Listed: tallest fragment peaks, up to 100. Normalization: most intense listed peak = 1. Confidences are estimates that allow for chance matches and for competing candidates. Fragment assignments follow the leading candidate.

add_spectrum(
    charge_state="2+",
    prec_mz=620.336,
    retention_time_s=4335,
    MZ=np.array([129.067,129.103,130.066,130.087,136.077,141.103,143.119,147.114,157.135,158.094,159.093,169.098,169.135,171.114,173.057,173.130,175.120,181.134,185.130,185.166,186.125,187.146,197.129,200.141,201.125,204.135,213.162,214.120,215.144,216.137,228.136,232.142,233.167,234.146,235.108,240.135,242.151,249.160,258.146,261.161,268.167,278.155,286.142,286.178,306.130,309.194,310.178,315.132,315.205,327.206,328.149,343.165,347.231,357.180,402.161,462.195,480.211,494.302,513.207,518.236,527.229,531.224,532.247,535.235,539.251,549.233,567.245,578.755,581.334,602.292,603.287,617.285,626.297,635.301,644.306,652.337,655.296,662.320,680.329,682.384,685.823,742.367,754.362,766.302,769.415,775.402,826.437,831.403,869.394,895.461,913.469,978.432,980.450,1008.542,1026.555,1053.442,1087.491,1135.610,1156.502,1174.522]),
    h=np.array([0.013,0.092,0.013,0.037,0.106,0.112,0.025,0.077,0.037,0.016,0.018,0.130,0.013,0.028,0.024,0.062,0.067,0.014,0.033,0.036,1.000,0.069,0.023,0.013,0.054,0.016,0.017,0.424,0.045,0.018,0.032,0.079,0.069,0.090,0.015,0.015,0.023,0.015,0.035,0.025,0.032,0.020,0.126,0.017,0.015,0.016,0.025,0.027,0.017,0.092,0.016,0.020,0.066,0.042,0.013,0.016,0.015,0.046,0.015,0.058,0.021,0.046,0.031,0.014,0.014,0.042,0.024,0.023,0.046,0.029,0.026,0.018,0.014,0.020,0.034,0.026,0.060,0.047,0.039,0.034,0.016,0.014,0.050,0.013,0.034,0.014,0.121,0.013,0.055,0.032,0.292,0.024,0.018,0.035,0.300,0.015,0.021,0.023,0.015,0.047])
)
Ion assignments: 147.114 -> y1, 234.146 -> y2, 347.231 -> y3, 494.302 -> y4, 581.334 -> y5, 682.384 -> y6, 769.415 -> y7, 826.437 -> y8, 913.469 -> y9, 1026.555 -> y10, 214.120 -> b2, 327.206 -> b3, 129.103 -> y1-H2O, 130.087 -> y1-NH3, 216.137 -> y2-H2O, 895.461 -> y9-H2O, 1008.542 -> y10-H2O, 309.194 -> b3-H2O, 310.178 -> b3-NH3, 186.125 -> a2, 173.130 -> int LS-CO, 185.166 -> int VL-CO, 201.125 -> int LS, 213.162 -> int VL, 233.167 -> int FI-CO, 235.108 -> int SF, 240.135 -> int LSG-H2O, 258.146 -> int LSG, 261.161 -> int FI
Rank 1: NVLSGSTSFISK (confidence 99%)
Modified residues: none
Elemental formula: C54H90N14O19
Calculated mass: 1238.6507 Da
Bonds covered: 10 of 11
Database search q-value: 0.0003
Order not shown by the fragments: N1-V2

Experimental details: In terms of species, the sample is from Bombyx mori. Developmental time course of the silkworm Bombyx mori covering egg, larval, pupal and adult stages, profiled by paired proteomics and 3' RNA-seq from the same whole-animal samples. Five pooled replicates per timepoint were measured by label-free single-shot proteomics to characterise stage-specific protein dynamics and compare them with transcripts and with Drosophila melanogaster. The sample: material: whole animal; time: egg, freshly laid (white); stage: egg. The protease used was trypsin. Measured on Orbitrap Exploris 480 (HCD).